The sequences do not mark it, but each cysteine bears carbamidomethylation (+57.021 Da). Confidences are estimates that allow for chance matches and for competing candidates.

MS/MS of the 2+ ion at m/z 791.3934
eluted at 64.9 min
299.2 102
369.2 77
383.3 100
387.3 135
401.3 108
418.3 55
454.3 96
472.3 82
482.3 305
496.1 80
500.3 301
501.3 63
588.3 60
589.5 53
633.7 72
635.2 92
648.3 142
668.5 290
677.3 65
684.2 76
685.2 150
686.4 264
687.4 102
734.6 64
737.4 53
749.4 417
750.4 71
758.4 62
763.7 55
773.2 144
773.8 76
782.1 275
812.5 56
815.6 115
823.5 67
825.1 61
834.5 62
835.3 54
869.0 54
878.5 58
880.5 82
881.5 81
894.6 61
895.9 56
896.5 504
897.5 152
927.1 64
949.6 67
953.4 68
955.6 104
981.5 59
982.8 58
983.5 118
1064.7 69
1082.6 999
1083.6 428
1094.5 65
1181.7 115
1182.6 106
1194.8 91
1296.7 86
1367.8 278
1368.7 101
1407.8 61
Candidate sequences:
* TIADVWFTTEEAAK | 99%
Elemental formula: C72H108N16O24
Theoretical neutral mass: 1580.7722 Da
Explained intensity: 61%
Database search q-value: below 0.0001
Order not shown by the fragments: T1-I2, T9-E10, E11-K14
Peaks accounted for: 383.3 is b4-H2O | 401.3 is b4 | 418.3 is y4 | 472.3 is a5 | 482.3 is b5-H2O | 500.3 is b5 | 501.3 is b5 isotope | 648.3 is y6 | 668.5 is b6-H2O | 686.4 is b6 | 687.4 is b6 isotope | 749.4 is y7 | 750.4 is y7 isotope | 878.5 is y8-H2O | 896.5 is y8 | 897.5 is y8 isotope | 1082.6 is y9 | 1083.6 is y9 isotope | 1181.7 is y10 | 1182.6 is y10 isotope | 1296.7 is y11 | 1367.8 is y12 | 1368.7 is y12 isotope | 1407.8 is a13

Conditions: Sample source (organism): Cutibacterium granulosum DSM 20700. Enzyme used for proteolysis: trypsin. MS2 spectra: CID, acquired on Orbitrap Fusion Lumos. Expect fragment mass errors of up to 0.5 m/z.